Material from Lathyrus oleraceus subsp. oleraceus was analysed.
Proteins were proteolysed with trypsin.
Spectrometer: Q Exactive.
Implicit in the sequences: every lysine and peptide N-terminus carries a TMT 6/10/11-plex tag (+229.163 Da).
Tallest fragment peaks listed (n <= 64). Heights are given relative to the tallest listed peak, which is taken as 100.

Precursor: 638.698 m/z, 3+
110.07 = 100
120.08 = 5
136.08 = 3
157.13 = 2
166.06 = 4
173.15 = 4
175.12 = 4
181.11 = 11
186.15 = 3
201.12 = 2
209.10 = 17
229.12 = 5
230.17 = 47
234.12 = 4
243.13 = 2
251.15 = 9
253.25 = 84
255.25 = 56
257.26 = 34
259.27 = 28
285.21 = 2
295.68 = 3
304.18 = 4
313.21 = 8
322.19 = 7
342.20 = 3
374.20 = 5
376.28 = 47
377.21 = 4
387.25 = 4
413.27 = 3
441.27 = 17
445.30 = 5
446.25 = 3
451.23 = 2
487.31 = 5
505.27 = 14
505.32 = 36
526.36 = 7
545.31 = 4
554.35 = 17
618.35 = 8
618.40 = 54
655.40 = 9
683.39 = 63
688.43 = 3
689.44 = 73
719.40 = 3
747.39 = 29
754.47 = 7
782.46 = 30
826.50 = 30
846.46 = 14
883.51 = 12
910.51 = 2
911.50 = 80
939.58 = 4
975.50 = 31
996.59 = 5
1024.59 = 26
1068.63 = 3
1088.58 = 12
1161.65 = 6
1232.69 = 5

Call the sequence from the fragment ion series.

Precursor m/z 638.698 at 3+ works out to 1913.072 Da neutral mass.

Series: y; read from: C-terminus; start: water plus a proton (19.018):
y1 376.28: +357.26 = K(+229.16)
y2 505.32: +129.04 = E
y3 618.40: +113.08 = L/I
y4 689.44: +71.04 = A
y5 826.50: +137.06 = H
y6 939.58: +113.08 = L/I
y7 1068.63: +129.05 = E
Between the last y ion and the whole peptide (MH+): 845.45 = a gap, left open

b ladder, read from the N-terminal end, beginning with a proton (1.007):
b1 377.21: +376.20 = M(+15.99) with the terminal +229.16
b2 505.27: +128.06 = Q
b3 618.35: +113.08 = L/I
b4 747.39: +129.04 = E
b5 846.46: +99.07 = V
b6 975.50: +129.04 = E
b7 1088.58: +113.08 = L/I

The spectrum is assigned to M(ox)QLEVELHALEK, calculated mass 1913.070 Da. Caveat: nothing in these steps tells L from I.

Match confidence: very high
Annotation: 110.07 [H immonium], 181.11 [HA-CO internal], 201.12 [EV-CO internal], 209.10 [HA internal], 229.12 [EV internal], 230.17 [tag ion], 243.13 [LE internal], 251.15 [LH internal], 322.19 [LHA internal], 342.20 [LEV internal], 376.28 [y1], 377.21 [b1], 441.27 [b2-CH4SO], 451.23 [ELHA internal], 487.31 [y2-H2O], 505.27 [b2], 505.32 [y2], 554.35 [b3-CH4SO], 618.35 [b3], 618.40 [y3], 683.39 [b4-CH4SO], 689.44 [y4], 719.40 [a4], 747.39 [b4], 782.46 [b5-CH4SO], 826.50 [y5], 846.46 [b5], 911.50 [b6-CH4SO], 939.58 [y6], 975.50 [b6], 1024.59 [b7-CH4SO], 1068.63 [y7], 1088.58 [b7], 1161.65 [b8-CH4SO], 1232.69 [b9-CH4SO]